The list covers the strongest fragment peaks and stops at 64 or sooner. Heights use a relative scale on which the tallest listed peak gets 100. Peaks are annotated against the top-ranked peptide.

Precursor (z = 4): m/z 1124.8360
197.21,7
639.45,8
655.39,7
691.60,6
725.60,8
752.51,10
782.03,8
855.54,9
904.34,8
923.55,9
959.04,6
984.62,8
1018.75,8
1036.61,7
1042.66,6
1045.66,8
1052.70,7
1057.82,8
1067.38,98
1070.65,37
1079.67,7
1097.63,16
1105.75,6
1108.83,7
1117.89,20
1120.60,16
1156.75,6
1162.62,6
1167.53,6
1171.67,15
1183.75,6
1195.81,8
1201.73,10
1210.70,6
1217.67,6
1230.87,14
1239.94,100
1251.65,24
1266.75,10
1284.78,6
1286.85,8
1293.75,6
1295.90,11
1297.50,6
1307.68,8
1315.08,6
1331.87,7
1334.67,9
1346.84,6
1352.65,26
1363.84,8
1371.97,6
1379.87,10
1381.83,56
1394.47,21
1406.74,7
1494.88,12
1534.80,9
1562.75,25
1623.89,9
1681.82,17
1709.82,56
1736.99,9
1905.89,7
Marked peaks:
  691.60 y12^2
  725.60 b12^2
  782.03 b13^2
  855.54 b14^2
  904.34 b15^2
  1018.75 y18^2
  1052.70 y9-H2O
  1067.38 y19^2
  1070.65 y9
  1108.83 y20-H2O^2
  1117.89 y20^2
  1120.60 precursor-H2O^4
  1171.67 y10
  1230.87 y22-H2O^2 or b21^2
  1239.94 y22^2
  1251.65 b10
  1266.75 y11-H2O
  1284.78 y11
  1334.67 b11-H2O
  1352.65 b11
  1363.84 y12-H2O
  1381.83 y12
  1394.47 y25^2
  1494.88 y13
  1534.80 a13
  1562.75 b13
  1623.89 y14
  1681.82 a14
  1709.82 b14
  1736.99 y15
  1905.89 b16
Peptide: TMMYIPRNEDTPLFPVLPFTPPSDIELPLTPEQQALKEK (confidence 99%)
Modified residues: none
Calculated monoisotopic mass: 4495.3059 Da
Precursor mass error: +2.0 ppm
Backbone bonds with an ion: 18 of 38
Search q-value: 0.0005
Source protein: Cytochrome c oxidase subunit 4 (COX4I1, A0ABM5EUH3)
Position in protein: 31-69
Species: Pogona vitticeps
Measured neutral mass: 4495.315 Da

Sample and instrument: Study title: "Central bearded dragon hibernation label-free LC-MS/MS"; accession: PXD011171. Sample origin: Pogona vitticeps. The protease here was trypsin. MS used: Orbitrap Fusion Lumos. Fragments were measured at unit resolution, so match them within 0.5 m/z.